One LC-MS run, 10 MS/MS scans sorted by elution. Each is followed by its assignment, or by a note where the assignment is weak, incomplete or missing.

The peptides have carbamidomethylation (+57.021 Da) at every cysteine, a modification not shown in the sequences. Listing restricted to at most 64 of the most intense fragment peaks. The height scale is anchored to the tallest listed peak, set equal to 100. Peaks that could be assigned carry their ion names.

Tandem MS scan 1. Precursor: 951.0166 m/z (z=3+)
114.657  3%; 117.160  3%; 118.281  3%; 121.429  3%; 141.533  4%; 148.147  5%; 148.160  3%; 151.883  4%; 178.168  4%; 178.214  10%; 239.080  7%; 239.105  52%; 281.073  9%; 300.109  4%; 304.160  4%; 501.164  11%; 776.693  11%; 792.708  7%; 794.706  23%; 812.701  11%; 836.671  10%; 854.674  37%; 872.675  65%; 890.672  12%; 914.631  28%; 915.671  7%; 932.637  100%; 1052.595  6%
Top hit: unassigned

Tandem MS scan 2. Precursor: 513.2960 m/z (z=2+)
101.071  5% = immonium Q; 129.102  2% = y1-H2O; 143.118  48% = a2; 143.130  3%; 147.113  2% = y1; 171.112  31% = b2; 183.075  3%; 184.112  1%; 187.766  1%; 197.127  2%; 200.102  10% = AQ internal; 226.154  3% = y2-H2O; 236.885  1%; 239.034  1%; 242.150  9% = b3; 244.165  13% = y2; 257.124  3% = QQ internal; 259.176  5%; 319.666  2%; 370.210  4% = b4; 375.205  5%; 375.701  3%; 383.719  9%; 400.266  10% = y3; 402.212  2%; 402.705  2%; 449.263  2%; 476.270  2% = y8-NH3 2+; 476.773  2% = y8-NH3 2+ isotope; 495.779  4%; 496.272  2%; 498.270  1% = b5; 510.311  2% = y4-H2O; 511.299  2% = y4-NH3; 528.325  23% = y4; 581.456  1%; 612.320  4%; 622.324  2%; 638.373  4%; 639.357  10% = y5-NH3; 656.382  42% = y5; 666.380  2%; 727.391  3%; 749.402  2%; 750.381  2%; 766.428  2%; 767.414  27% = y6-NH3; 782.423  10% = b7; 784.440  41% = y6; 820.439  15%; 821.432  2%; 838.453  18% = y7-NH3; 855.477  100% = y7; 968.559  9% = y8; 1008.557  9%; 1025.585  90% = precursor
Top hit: GLAQQQRPK, 99%

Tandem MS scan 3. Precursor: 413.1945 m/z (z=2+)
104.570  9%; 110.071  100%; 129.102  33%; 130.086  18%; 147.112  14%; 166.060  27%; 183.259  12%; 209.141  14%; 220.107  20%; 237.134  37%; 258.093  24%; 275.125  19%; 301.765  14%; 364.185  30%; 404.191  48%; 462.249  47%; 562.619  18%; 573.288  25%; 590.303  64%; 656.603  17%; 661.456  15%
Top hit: unassigned

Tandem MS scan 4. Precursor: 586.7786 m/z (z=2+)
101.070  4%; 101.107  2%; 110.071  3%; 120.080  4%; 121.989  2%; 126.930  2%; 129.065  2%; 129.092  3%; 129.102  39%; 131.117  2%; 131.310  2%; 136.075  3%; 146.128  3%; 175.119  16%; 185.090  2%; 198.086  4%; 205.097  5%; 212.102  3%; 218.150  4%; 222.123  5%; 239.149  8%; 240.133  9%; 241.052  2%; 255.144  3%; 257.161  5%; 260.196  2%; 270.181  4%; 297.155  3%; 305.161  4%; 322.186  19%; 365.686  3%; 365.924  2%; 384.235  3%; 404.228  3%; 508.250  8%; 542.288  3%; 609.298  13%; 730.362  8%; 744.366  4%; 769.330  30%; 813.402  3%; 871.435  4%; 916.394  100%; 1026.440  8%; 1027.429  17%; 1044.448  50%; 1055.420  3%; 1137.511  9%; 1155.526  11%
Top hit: no reliable match

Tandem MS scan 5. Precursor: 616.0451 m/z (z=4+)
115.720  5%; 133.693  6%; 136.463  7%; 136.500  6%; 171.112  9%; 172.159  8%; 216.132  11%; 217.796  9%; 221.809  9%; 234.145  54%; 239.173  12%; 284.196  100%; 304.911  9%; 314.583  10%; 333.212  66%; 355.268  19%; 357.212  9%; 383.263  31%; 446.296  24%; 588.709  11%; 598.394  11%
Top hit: no peptide assigned

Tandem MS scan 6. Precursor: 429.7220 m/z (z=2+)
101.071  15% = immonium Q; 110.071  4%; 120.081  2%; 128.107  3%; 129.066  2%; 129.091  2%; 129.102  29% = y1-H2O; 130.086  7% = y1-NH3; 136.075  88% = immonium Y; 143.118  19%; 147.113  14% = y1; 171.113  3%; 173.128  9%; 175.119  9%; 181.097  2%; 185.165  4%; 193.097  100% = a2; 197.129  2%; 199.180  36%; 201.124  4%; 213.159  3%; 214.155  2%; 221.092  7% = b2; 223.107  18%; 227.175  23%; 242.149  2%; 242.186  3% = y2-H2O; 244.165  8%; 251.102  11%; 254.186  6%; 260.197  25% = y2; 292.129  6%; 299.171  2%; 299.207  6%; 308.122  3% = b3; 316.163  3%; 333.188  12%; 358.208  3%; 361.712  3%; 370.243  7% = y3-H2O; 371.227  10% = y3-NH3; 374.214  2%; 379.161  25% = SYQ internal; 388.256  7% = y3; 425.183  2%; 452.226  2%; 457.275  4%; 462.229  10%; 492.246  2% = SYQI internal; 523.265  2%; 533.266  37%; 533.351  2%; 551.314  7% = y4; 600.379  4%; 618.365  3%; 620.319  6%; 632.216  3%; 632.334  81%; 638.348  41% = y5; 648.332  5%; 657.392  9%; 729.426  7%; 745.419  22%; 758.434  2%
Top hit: GYSYQIK, 85% / none of these, 15%

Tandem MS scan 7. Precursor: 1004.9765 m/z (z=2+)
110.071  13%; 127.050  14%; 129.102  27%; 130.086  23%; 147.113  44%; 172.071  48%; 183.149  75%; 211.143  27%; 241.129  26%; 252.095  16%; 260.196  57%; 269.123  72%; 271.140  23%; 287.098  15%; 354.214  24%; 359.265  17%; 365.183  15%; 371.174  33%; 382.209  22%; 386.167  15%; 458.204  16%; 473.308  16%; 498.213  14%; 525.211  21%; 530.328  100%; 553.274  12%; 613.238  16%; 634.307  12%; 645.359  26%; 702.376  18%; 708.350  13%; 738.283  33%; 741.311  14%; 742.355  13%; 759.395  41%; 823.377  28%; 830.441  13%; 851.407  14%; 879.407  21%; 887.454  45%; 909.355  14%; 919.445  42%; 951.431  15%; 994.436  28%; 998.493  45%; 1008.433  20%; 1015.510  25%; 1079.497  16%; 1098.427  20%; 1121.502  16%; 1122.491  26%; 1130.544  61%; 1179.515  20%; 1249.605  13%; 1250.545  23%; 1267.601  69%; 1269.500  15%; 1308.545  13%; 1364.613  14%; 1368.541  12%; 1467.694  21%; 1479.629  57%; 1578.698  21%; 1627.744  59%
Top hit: not identified

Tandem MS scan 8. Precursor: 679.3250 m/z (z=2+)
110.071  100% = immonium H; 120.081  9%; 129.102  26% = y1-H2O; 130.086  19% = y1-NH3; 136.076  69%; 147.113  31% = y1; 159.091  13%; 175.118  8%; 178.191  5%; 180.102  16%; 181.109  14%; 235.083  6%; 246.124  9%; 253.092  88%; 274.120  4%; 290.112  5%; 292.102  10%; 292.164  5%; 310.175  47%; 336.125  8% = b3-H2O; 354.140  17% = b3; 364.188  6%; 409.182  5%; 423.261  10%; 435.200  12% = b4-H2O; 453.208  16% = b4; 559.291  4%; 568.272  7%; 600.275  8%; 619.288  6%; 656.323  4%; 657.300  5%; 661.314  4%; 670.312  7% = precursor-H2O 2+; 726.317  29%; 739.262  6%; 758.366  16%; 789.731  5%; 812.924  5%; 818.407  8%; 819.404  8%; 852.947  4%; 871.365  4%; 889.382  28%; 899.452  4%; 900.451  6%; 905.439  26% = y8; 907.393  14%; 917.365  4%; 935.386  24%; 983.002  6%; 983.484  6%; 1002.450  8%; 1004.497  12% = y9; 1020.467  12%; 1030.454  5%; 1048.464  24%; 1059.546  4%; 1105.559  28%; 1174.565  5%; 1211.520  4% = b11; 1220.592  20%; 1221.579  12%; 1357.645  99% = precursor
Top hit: TDHVPM[+15.9949]GIQSEK, 40% / TDHPVM[+15.9949]GIQSEK, 30% / none of these, 30%
The order of two neighbouring residues is in doubt.

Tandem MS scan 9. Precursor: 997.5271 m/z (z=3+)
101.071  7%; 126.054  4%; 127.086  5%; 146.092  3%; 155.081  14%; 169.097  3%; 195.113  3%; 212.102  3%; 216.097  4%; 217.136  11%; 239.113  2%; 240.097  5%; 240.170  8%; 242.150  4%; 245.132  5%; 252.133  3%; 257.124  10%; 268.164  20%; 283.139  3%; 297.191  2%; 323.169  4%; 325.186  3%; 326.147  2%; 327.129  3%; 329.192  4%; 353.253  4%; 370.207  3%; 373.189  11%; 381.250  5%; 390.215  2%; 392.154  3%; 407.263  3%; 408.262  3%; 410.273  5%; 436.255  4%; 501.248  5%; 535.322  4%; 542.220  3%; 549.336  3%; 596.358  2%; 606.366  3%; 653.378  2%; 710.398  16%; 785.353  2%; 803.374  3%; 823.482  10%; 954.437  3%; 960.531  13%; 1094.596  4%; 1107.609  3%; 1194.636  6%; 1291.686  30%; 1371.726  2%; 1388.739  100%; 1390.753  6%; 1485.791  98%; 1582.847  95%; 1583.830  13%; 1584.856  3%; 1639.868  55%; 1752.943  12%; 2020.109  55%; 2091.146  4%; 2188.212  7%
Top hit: unidentified

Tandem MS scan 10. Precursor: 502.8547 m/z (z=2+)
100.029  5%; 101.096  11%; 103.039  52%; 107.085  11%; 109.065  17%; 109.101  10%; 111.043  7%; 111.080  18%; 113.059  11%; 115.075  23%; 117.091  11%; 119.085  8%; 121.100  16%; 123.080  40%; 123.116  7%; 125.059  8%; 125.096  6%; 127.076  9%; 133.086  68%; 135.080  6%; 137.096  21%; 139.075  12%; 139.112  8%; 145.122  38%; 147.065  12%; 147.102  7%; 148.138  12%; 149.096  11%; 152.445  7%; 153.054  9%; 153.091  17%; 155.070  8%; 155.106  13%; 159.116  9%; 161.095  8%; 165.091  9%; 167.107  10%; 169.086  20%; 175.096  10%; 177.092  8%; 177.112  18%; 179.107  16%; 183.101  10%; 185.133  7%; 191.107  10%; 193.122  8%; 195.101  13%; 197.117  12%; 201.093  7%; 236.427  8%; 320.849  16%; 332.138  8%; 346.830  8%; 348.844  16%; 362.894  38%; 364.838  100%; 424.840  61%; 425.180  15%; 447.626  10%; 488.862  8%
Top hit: unassigned

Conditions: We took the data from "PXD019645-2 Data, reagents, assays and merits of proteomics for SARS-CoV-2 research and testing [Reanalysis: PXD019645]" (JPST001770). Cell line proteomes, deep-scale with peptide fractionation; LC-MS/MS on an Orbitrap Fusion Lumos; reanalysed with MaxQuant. The digest was prepared with trypsin. MS instrument: Orbitrap Fusion Lumos.